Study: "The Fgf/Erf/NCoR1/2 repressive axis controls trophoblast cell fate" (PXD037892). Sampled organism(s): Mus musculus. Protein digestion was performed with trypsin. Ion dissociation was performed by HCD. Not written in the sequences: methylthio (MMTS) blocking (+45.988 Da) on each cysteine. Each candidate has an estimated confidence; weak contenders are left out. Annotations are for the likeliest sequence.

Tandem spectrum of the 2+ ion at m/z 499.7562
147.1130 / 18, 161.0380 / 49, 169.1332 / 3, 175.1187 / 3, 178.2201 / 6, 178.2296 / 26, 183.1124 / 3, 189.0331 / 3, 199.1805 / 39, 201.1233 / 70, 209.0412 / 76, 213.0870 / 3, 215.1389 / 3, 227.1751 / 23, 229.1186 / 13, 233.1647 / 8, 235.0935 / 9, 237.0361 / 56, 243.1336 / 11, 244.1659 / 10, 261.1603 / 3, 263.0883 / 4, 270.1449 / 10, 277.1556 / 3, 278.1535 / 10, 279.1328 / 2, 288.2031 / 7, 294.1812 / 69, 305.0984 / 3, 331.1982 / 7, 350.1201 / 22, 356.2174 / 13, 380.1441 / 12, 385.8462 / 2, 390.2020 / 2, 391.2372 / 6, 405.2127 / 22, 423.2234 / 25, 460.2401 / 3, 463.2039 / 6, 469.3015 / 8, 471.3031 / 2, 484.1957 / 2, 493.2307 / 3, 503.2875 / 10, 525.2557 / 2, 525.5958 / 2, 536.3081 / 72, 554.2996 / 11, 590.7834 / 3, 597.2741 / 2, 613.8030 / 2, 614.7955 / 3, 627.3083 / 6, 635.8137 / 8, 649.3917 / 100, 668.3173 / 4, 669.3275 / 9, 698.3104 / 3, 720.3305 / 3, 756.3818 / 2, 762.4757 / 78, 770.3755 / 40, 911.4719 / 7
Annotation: y5 at 649.3917, y6 at 762.4757, a2 at 209.0412, y4 at 536.3081, y2 at 294.1812, b2 at 237.0361, int(II-CO) at 199.1805, y3 at 423.2234, int(II) at 227.1751, b3 at 350.1201, y3-H2O at 405.2127, y1 at 147.1130, int(ILE) at 356.2174, int(LE) at 243.1336, int(ILEF) at 503.2875, int(CI-CO) at 235.0935, int(IILE) at 469.3015, y7 at 911.4719, b4 at 463.2039, int(CI) at 263.0883, y2-NH3 at 277.1556, int(LE-CO) at 215.1389, int(LEF) at 390.2020
Proposed peptide: SCIILEFK [0.99]
Elemental formula: C45H75N9O12S2
Calculated monoisotopic mass: 997.4977 Da
Precursor mass error: +0.2 ppm
Matched intensity: 65%
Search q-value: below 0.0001
Protein's organism: Mus musculus
Measured neutral mass: 997.498 Da
Stretches of unproven order: none